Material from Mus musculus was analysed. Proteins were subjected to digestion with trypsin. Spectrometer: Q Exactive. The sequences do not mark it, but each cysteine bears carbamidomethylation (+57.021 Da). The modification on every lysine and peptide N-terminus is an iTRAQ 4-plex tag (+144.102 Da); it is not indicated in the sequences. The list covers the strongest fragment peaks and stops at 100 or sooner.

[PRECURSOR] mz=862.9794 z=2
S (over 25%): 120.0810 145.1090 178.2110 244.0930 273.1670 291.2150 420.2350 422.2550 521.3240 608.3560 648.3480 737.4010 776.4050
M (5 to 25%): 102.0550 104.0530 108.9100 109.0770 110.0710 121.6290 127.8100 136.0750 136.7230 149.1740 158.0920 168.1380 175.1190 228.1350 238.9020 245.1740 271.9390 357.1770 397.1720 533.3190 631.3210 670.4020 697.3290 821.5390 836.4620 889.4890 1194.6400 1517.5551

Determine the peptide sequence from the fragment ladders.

Precursor neutral mass is 1723.944 Da (m/z 862.9794, charge state 2+).

From a start of water plus a proton (19.018), the y ions read from the C-terminal end:
y1 291.2150: +272.1972 = K(+144.10)
y2 422.2550: +131.0400 = M
y3 521.3240: +99.0690 = V
y4 608.3560: +87.0320 = S
y5 737.4010: +129.0450 = E
y6 836.4620: +99.0610 = V
Delta (MH+ - last y): 888.49 = an unread stretch

b series, read from the N-terminus, beginning at a proton (1.007):
b1 273.1670: +272.1597 = Q with the terminal +144.10
b2 420.2350: +147.0680 = F
b3 533.3190: +113.0840 = L/I
b4 648.3480: +115.0290 = D
b5 776.4050: +128.0570 = Q
b6 889.4890: +113.0840 = L/I

The matched sequence, QFIDQLVESVMK, has a theoretical mass of 1723.942 Da. The steps do not tell L from I, so the letters chosen there are not shown by the ladders.

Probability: 99%
Annotation:
291.22: y(1) +K
422.26: y(2) +M
521.32: y(3) +V
608.36: y(4) +S
737.40: y(5) +E
836.46: y(6) +V
273.17: b(1) +Q
420.24: b(2) +F
533.32: b(3) +I
648.35: b(4) +D
776.41: b(5) +Q
889.49: b(6) +L
631.32: b(4)-NH3
245.17: a(1)
244.09: DQ internal
357.18: IDQ internal
102.06: imm(E)
104.05: imm(M)
120.08: imm(F)
145.11: cleaved tag